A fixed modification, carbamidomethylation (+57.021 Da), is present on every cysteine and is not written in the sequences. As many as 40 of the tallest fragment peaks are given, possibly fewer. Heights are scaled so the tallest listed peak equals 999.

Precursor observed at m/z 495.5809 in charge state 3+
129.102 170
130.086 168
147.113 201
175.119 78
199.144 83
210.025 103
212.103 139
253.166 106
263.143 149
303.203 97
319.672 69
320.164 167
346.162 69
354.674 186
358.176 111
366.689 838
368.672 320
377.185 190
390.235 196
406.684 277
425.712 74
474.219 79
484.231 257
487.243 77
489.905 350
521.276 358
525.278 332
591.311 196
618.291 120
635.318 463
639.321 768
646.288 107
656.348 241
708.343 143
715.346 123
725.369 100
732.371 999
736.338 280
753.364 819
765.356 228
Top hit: [Delta:H(2)C(2)]-IRNDNNPNMSGVK
Confidence: 65%
Measured neutral mass: 1483.721 Da
Peak identities: 147.113 y1; 303.203 y3; 390.235 y4; 521.276 y5; 635.318 y6; 732.371 y7; 366.689 y7++; 525.278 b4; 263.143 b4++; 639.321 b5; 320.164 b5++; 753.364 b6; 377.185 b6++; 425.712 b7++; 129.102 y1-H2O; 130.086 y1-NH3; 618.291 y6-NH3; 715.346 y7-NH3; 358.176 y7-NH3++; 736.338 b6-NH3; 368.672 b6-NH3++; 474.219 b8-NH3++; 725.369 a6; 489.905 parent-NH3+++; 212.103 NP internal

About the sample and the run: The sample originates from Caenorhabditis elegans. Conditions of this sample: treatment: BS3 cross-linking; dose: 0.5 mM BS3; extract: in-gel trypsin digest of cross-linked bands. The proteins had been digested by trypsin. Acquisition instrument: Orbitrap Ascend.